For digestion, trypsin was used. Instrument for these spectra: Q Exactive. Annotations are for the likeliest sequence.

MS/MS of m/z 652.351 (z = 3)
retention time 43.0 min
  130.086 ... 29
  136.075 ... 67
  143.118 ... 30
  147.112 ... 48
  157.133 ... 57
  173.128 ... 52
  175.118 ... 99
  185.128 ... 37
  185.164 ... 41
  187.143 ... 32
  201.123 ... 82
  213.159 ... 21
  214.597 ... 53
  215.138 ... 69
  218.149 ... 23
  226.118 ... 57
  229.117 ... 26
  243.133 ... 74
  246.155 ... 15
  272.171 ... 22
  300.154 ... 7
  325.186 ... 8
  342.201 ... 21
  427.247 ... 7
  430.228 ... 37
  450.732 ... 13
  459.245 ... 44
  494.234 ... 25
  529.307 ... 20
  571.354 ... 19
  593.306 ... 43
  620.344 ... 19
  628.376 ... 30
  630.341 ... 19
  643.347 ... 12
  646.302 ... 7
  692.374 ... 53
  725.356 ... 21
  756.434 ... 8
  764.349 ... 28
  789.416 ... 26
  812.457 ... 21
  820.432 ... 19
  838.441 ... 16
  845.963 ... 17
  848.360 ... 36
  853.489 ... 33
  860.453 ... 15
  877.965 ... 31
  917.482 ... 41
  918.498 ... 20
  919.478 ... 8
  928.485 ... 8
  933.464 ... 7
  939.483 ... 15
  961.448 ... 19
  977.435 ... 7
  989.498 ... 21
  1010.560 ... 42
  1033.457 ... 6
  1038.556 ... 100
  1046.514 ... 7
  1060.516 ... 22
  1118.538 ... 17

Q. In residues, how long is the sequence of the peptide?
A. 18 amino acid residues.

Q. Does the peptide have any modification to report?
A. Yes, it bears oxidation on M16.

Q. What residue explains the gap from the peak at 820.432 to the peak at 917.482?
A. For a gap of 97.050, the match is proline (P), with residue mass 97.053.

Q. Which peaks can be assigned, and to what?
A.
ion	m/z
y_1	175.118
y_2	246.155
y_4	494.234
y_5	593.306
y_6	692.374
y_7	820.432
y_8	917.482
y_8++	459.245
y_16++	877.965
y_17++	928.485
b_2	201.123
b_5	571.354
b_8	812.457
b_10	1038.556
y_5-CH4SO	529.307
y_6-CH4SO	628.376
y_7-CH4SO	756.434
y_8-CH4SO	853.489
y_8-CH4SO++	427.247
y_8-NH3++	450.732
y_16-CH4SO++	845.963
y_17-H2O++	919.478
a_2	173.128
a_10	1010.560
internal PQV	325.186

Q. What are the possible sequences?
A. VTITRPGSPEPQVVTM[+15.9949]AR [very high, 99%]

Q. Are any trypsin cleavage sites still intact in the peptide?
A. No, none.

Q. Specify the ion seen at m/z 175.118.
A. m/z 175.118 corresponds to y_1, i.e. the last residue (R), charge 1+.

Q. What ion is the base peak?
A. m/z 1038.556 is b_10: the first 10 residues (VTITRPGSPE), charge 1+.